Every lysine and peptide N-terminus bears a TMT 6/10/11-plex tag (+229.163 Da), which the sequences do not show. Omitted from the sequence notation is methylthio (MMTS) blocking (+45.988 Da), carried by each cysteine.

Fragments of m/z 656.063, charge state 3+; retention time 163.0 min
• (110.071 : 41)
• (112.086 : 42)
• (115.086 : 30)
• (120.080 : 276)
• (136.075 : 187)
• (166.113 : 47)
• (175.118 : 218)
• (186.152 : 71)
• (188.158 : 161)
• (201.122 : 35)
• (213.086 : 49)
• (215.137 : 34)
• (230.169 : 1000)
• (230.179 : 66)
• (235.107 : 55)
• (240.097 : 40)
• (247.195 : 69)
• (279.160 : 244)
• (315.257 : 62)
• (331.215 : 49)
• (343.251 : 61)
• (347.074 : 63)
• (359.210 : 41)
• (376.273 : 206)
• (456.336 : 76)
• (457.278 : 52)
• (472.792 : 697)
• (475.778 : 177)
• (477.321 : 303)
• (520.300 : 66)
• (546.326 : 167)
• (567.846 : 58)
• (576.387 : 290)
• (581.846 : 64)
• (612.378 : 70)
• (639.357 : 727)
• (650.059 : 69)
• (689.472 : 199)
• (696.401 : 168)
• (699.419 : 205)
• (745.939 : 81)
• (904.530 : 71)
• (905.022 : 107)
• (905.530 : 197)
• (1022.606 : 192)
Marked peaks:
m/z 376.273: y1 +K
m/z 477.321: y2 +T
m/z 576.387: y3 +V
m/z 689.472: y4 +I
m/z 1022.606: y7 +FAD
m/z 359.210: b1 +E
m/z 472.792: b4++ +KID
m/z 546.326: b5++ +F
m/z 581.846: b6++ +A
m/z 639.357: b7++ +D
m/z 331.215: a1
m/z 650.059: p-H2O+++
m/z 201.122: internal VT
m/z 120.080: F immonium
m/z 230.169: intact tag
Proposed peptide: EKIDFADIVTK, 99%
PTMs: only the fixed ones
Elemental formula: C82[13C]12H155N16[15N]3O25
Monoisotopic mass: 1965.1755 Da
Backbone bonds with an ion: 8 of 10
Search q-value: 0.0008
Protein: Unconventional myosin-Ie (Myo1e, Q63356)
Position in protein: 762-772
Observed mass: 1965.167 Da

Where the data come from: Species in the dataset: Mus musculus and Rattus norvegicus. The peptides result from digestion with trypsin. The spectra were recorded on Q Exactive HF.